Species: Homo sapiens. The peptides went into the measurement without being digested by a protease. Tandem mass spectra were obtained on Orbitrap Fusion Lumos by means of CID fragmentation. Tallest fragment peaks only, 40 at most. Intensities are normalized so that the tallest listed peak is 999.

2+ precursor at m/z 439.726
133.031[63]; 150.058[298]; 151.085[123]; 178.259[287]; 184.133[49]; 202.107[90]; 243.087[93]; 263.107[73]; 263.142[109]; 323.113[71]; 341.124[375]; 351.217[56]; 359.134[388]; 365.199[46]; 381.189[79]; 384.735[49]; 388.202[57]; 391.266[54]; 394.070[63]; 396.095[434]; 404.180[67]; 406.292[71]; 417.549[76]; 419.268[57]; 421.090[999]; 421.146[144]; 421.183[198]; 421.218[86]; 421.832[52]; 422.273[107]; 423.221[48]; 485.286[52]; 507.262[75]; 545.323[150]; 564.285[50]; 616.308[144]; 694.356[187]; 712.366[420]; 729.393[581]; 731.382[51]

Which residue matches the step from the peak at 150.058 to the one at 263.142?
Between the peaks lies a gap of 113.084, matching leucine or isoleucine (L/I), for which the residue mass is 113.084.

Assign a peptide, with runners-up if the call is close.
VTNGPFIM
Reliability: 99%
Also possible: none

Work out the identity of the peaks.
y1 (150.06) | y2 (263.14) | y4 (507.26) | y5 (564.29) | b6 (616.31) | b7 (729.39) | b7-NH3 (712.37)

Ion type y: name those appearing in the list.
y1, y2, y4 and y5.